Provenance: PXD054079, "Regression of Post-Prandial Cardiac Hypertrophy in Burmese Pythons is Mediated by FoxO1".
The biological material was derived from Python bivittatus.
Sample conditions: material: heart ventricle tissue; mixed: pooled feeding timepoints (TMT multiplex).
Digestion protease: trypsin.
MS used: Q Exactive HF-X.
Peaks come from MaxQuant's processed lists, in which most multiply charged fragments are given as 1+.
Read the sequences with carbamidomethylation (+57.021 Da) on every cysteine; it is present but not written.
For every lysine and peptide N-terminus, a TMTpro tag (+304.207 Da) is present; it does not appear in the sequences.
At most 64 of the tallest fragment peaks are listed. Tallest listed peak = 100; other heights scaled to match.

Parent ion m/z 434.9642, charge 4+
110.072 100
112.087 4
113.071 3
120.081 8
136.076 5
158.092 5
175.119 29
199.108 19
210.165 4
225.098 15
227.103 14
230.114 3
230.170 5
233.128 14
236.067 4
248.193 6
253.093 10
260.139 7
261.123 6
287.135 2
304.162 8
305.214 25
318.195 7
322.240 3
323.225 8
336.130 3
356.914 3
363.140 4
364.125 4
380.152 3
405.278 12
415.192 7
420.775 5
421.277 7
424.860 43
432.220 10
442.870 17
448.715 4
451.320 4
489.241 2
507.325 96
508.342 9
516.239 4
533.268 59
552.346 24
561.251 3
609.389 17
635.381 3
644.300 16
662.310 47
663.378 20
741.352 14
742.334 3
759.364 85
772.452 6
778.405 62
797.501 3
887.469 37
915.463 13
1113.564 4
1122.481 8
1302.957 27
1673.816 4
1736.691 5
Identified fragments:
110.072: H immonium
112.087: R-NH3 immonium
120.081: F immonium
158.092: y(1)-NH3
175.119: y(1)
287.135: y(2)-NH3
304.162: y(2)
305.214: whole tag
415.192: y(3)-NH3
432.220: y(3)
448.715: y(7)^2
516.239: y(4)-NH3
533.268: y(4)
561.251: y(9)-NH3^2
644.300: y(5)-H2O
662.310: y(5)
663.378: b(3)-CH4SO
741.352: y(6)-H2O
742.334: y(6)-NH3
759.364: y(6)
Leading candidate: M[Oxidation]FQNHPETQER
Assignment confidence: high
Modified residues: oxidation on M1
Monoisotopic mass: 1735.8273 Da
Mass error: +0.3 ppm
Intensity explained: 45%
Bond coverage: 7 of 10
Protein: Myoglobin (MB, A0A9F2N9H4)
Residues: 33-43
Organism: Python bivittatus
Residues whose order the peaks leave open: M1-N4